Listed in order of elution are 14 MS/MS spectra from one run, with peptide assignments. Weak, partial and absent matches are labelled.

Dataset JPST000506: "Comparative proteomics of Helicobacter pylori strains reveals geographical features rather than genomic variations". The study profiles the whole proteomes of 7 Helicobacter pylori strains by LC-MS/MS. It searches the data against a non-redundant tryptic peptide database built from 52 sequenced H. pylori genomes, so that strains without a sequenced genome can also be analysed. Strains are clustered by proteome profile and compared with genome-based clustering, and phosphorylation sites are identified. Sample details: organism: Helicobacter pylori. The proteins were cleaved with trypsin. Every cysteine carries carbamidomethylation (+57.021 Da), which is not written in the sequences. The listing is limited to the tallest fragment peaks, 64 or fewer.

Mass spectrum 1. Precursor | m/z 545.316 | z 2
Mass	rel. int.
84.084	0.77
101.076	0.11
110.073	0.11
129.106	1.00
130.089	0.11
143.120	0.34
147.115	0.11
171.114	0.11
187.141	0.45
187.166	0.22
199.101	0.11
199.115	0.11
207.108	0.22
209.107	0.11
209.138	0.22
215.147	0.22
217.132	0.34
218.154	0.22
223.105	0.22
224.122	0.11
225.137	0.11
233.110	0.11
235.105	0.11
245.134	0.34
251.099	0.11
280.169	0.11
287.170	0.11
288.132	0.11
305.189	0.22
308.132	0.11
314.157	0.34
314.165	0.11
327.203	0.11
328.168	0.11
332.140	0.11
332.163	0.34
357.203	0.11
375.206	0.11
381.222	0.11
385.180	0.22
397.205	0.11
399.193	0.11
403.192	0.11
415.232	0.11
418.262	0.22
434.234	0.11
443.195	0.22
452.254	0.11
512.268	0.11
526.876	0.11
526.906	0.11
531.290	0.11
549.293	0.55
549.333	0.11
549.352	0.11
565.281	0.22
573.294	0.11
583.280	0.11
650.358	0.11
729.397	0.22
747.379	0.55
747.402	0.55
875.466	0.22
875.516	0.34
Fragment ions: y1 147.115 | y2 218.154 | y3 305.189 | y4 452.254 | y5 549.293 | y6 650.358 | y7 747.402 | y8 875.516 | b2 215.147 | y1-18 129.106 | y1-17 130.089 | y3-18 287.170 | y4-18 434.234 | y5-18 531.290 | y7-18 729.397 | a2 187.141 | int. PFS-18 314.157 | int. KPT 327.203 | int. PFS 332.163 | Imm-K-17 84.084
Candidate sequences:
* TLKPTPFSAK 0.99
Elemental formula: C51H84N12O14 | Monoisotopic mass: 1088.6230 Da | Matched intensity: 47%

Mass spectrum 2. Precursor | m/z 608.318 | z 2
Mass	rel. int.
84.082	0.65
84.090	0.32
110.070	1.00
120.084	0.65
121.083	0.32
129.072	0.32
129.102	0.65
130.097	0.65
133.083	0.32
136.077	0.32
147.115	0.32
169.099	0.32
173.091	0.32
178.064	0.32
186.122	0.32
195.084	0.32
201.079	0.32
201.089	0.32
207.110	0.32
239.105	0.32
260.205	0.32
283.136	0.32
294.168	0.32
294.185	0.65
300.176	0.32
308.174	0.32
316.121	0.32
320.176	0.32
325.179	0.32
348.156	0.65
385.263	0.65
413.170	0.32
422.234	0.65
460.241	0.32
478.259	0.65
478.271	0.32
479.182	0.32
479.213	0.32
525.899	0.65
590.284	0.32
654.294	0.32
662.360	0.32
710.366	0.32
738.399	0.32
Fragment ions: y1 147.115 | y2 294.185 | y4 478.271 | b2 186.122 | b3 300.176 | b7 738.399 | y1-18 129.102 | y4-18 460.241 | b2-17 169.099 | b3-17 283.136 | b6-17 590.284 | int. IGH 308.174 | Imm-K-17 84.082 | Imm-H 110.070 | Imm-F 120.084
Candidate sequences:
* KGNIGHMPSFK 0.99
Elemental formula: C54H86N16O14S | Monoisotopic mass: 1214.6230 Da | Matched intensity: 38%

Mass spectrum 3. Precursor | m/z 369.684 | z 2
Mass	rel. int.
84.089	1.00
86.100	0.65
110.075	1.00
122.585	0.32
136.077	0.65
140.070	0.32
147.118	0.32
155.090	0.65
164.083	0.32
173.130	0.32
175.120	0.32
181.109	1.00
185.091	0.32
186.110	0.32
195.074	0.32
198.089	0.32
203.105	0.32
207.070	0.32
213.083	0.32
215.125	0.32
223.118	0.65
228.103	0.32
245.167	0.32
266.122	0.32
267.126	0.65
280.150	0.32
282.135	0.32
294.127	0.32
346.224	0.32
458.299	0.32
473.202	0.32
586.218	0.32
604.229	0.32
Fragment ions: none made
Candidate sequences: no reliable match

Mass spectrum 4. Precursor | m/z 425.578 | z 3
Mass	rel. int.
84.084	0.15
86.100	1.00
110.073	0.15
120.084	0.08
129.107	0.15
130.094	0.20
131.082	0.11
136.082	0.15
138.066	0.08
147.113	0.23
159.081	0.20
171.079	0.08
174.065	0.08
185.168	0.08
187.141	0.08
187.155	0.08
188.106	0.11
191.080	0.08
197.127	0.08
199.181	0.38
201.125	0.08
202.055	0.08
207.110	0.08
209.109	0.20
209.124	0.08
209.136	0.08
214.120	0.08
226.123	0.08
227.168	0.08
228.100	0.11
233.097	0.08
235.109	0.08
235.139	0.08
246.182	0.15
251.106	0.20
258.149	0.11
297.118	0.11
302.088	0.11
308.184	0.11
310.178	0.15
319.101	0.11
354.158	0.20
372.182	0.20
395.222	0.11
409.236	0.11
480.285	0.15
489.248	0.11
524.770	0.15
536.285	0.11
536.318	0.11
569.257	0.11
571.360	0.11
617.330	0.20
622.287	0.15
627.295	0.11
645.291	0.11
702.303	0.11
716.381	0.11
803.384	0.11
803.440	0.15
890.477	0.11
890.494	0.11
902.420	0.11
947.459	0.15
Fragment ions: y1 147.113 | y2 246.182 | y3 409.236 | y4 480.285 | y5 617.330 | y6 716.381 | y7 803.440 | y8 890.477 | y9 947.459 | y10(2+) 524.770 | b2 227.168 | a1 86.100 | a2 199.181 | Imm-H 110.073
Candidate sequences:
* IITGSSVHAYVK 0.99
Elemental formula: C58H95N15O17 | Monoisotopic mass: 1273.7030 Da | Matched intensity: 36%

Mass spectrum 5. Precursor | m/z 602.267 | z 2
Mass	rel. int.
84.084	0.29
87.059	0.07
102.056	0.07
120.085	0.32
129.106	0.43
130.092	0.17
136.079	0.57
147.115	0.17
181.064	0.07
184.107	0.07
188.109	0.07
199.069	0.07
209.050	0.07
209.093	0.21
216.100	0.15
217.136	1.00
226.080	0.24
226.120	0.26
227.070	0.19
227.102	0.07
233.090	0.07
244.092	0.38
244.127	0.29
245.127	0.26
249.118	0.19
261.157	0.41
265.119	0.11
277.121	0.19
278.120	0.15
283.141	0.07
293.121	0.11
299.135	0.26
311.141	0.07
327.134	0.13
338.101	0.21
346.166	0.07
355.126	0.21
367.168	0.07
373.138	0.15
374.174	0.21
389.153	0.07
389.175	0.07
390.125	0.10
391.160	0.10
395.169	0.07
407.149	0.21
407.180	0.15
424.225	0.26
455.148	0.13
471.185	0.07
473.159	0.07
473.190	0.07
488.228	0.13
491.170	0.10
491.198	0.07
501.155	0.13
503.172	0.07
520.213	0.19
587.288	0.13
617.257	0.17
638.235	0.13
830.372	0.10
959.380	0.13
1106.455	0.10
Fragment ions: none made
Candidate sequences: unknown

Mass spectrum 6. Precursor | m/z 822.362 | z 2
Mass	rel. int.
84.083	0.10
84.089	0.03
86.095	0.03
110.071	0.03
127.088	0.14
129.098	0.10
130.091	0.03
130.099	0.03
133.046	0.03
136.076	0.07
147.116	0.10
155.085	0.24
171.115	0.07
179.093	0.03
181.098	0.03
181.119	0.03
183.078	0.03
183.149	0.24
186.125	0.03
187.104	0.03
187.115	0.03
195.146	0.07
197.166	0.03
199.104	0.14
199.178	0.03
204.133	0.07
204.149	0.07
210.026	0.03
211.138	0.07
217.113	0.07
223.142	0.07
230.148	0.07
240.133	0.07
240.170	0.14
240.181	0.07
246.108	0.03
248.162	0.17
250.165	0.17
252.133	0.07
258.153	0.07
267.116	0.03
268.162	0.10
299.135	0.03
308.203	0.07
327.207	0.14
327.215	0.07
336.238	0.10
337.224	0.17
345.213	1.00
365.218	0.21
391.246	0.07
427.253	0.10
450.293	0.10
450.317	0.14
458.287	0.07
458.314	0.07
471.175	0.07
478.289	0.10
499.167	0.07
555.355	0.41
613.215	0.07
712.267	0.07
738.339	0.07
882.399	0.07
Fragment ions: y1 147.116 | y2 204.133 | b5 499.167 | b6 613.215 | b7 712.267 | b9 882.399 | y1-18 129.098 | y1-17 130.091 | y2-18 186.125 | y2-17 187.104 | a5 471.175 | Imm-K-17 84.083 | Imm-H 110.071 | Imm-Y 136.076
Candidate sequences:
* GSGCHNVAVMYYTGK 0.90
Elemental formula: C70H106N20O22S2 | Monoisotopic mass: 1642.7232 Da | Matched intensity: 14%

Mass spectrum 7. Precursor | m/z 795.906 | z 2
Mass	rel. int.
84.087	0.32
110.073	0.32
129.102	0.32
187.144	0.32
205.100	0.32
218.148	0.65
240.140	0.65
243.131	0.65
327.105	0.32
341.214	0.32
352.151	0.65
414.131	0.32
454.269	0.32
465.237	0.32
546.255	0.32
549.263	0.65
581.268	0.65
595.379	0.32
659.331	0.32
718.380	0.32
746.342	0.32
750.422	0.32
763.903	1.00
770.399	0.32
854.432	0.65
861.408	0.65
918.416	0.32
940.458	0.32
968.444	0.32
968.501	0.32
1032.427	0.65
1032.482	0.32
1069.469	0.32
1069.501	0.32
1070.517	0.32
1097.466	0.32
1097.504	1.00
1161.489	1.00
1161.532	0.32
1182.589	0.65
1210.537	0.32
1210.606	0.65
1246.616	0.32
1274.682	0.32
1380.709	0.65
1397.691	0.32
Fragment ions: y2 218.148 | b4 546.255 | b5 659.331 | b7 861.408 | b8 918.416 | b9 1032.482 | b10 1161.532 | b10(2+) 581.268 | y1-18 129.102 | b2-64 240.140 | b8-64 854.432 | b10-64 1097.504 | b11-64 1210.606 | b13-64 1380.709 | parent-64(2+) 763.903
Candidate sequences:
* M(ox)REIISDGNELVAK 0.99
Elemental formula: C66H115N19O24S | Monoisotopic mass: 1589.8083 Da | Matched intensity: 41%

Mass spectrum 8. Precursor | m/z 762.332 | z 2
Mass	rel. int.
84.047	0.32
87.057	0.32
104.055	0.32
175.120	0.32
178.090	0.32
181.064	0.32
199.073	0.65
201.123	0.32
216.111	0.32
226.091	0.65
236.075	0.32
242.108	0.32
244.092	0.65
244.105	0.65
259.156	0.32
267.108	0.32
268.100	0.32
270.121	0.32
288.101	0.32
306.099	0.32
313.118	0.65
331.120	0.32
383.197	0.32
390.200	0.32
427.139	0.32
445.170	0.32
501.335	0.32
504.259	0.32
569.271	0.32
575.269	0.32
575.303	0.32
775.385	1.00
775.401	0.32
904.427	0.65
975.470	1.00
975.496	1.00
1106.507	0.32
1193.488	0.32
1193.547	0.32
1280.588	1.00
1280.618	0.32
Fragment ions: y1 175.120 | y3 390.200 | y4 504.259 | y5 575.303 | y7 775.401 | y8 904.427 | y9 975.496 | y10 1106.507 | y11 1193.547 | y12 1280.588 | b2 244.092 | b3 331.120 | b2-18 226.091 | b3-18 313.118 | a1 87.057 | int. SI 201.123 | Imm-M 104.055
Candidate sequences:
* NESSMAESIANNTR 0.99
Elemental formula: C58H98N20O26S | Monoisotopic mass: 1522.6682 Da | Matched intensity: 45%

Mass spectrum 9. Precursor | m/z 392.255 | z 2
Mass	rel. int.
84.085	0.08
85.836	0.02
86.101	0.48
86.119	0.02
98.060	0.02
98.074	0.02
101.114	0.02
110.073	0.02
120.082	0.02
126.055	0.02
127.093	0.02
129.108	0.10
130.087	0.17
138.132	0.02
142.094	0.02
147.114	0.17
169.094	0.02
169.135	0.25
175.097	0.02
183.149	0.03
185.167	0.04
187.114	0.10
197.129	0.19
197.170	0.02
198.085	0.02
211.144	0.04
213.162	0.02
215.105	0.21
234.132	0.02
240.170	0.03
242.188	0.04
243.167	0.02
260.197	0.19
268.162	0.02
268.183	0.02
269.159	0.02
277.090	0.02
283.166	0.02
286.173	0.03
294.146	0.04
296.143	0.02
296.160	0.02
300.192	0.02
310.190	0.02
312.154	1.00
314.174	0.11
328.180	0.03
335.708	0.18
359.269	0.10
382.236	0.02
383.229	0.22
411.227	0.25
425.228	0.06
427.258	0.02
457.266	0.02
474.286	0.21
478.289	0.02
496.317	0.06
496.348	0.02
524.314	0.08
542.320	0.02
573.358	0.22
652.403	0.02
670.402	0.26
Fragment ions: y1 147.114 | y2 260.197 | y3 359.269 | y4 474.286 | y5 573.358 | y6 670.402 | y6(2+) 335.708 | b2 211.144 | b4 425.228 | b5 524.314 | y1-17 130.087 | y2-18 242.188 | y2-17 243.167 | y4-17 457.266 | y6-18 652.403 | a2 183.149 | a5 496.317 | int. PVD 312.154 | int. VDV 314.174 | int. DVL 328.180 | int. PVDV 411.227 | int. VDVL 427.258
Candidate sequences:
* IPVDVLK 0.50
* IPVDVIK 0.50

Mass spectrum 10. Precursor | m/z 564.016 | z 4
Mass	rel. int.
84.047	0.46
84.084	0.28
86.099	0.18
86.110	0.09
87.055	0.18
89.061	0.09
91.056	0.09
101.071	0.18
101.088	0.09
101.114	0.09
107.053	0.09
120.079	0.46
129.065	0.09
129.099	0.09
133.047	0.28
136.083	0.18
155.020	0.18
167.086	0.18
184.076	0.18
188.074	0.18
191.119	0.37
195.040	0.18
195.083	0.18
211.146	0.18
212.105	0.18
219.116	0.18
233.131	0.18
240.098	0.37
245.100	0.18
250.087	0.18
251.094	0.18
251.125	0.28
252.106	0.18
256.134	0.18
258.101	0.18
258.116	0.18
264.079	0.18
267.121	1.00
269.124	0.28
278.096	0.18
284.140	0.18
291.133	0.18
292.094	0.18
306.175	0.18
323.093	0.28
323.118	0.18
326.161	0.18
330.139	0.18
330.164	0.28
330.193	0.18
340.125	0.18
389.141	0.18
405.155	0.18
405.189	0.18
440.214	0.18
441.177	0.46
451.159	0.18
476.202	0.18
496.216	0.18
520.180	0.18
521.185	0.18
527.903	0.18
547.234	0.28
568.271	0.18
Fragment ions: none made
Candidate sequences: no peptide assigned

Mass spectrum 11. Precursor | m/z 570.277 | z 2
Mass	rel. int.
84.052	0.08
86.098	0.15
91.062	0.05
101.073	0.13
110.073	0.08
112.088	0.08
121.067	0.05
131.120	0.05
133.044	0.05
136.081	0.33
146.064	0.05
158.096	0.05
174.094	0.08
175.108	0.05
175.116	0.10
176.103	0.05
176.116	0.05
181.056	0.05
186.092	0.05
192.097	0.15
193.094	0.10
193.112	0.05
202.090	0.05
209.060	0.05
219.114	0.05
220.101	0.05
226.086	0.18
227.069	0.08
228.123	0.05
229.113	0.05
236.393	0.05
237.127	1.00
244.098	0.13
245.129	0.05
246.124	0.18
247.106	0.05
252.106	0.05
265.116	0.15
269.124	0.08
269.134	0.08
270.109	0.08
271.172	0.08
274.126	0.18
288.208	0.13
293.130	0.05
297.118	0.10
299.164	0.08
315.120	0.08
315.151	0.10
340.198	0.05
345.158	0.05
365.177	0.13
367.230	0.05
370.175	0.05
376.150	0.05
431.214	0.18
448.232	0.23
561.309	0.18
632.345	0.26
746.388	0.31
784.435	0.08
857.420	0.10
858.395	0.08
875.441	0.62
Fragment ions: y1 175.116 | y2 288.208 | y3 448.232 | y4 561.309 | y5 632.345 | y6 746.388 | y7 875.441 | b2 265.116 | y1-17 158.096 | y2-17 271.172 | y3-17 431.214 | y6-17(2+) 365.177 | y7-18 857.420 | y7-17 858.395 | b2-18 247.106 | b3-18 376.150 | a2 237.127 | int. NAI 299.164 | int. AIC 345.158 | Imm-L/I 86.098 | Imm-R-17 112.088 | Imm-C(cam) 133.044
Candidate sequences:
* TYENAICLR 0.99
Elemental formula: C48H78N14O16S | Monoisotopic mass: 1138.5441 Da | Matched intensity: 54%

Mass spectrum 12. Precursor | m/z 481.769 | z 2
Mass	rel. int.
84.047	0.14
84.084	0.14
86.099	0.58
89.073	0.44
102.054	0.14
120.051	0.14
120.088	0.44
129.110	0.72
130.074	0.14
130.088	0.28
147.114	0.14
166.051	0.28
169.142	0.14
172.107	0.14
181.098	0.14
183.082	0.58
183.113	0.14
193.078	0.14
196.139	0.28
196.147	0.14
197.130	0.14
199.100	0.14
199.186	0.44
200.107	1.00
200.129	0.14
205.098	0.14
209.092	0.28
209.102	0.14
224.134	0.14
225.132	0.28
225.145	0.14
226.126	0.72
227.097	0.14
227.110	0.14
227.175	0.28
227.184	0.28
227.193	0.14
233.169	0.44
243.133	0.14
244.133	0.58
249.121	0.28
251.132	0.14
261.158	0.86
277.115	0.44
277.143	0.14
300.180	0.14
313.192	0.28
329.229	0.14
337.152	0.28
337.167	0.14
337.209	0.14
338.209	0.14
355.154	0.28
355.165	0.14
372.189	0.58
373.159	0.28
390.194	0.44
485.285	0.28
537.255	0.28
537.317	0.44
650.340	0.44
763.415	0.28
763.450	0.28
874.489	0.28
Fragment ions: y1 147.114 | y2 261.158 | y3 390.194 | y4 537.255 | y5 650.340 | y6 763.450 | b2 200.107 | b3 313.192 | y1-17 130.088 | y2-17 244.133 | y3-18 372.189 | y3-17 373.159 | y7-17 874.489 | b2-17 183.082 | a2 172.107 | Imm-E-18 84.047 | Imm-K-17 84.084 | Imm-L/I 86.099 | Imm-E 102.054
Candidate sequences:
* AQLLFENK 0.99
Elemental formula: C44H71N11O13 | Monoisotopic mass: 961.5233 Da | Matched intensity: 41%

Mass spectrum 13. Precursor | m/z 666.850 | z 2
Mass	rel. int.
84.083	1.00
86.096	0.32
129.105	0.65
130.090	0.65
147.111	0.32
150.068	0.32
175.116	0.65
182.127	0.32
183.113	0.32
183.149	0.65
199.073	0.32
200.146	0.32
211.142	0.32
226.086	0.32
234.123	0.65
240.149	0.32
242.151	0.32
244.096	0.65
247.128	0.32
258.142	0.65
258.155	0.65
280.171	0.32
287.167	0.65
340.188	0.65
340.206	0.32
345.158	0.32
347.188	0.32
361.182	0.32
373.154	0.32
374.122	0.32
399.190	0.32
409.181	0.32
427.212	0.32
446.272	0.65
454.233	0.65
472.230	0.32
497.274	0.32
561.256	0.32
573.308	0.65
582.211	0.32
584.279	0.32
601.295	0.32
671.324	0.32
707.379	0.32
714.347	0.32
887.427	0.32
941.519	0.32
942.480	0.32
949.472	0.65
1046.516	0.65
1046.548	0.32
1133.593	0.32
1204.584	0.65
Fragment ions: y1 147.111 | y3 347.188 | y4 446.272 | y6 707.379 | y8 949.472 | y9 1046.548 | y10 1133.593 | y11 1204.584 | b2 200.146 | b3 287.167 | b8 887.427 | y1-17 130.090 | y2-18 258.142 | b2-18 182.127 | b2-17 183.113 | int. PIE 340.188 | int. NFV 361.182 | int. SPIE 427.212 | int. PIENF 601.295 | Imm-L/I 86.096
Candidate sequences:
* KASPIENFVAEK 0.99
Elemental formula: C60H97N15O19 | Monoisotopic mass: 1331.7085 Da | Matched intensity: 38%

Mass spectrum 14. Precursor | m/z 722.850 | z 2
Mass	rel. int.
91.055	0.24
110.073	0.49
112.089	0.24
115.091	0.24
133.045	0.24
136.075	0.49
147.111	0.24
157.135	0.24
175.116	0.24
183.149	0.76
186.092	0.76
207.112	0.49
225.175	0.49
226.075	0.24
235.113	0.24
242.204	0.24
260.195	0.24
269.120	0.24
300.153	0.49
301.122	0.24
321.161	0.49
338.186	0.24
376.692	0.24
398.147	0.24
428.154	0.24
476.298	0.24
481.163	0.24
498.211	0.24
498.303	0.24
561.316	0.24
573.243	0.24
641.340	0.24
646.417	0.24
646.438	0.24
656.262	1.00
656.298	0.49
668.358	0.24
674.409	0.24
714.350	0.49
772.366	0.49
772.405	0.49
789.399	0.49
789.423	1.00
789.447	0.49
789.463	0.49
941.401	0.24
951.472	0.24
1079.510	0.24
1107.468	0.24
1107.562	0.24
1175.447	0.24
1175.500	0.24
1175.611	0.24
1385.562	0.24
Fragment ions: y1 175.116 | y2 338.186 | y3 498.211 | y5 656.298 | y8 941.401 | y10 1175.500 | b5 561.316 | b6 674.409 | b7 789.423 | b10 1107.562 | y2-17 321.161 | b7-17 772.405 | a2 242.204 | parent-17(2+) 714.350 | int. IDA 300.153 | Imm-R-17 112.089 | Imm-C(cam) 133.045 | Imm-Y 136.075
Candidate sequences:
* RLAYGIDASCYR 0.99
Elemental formula: C62H97N19O19S | Monoisotopic mass: 1443.6929 Da | Matched intensity: 35%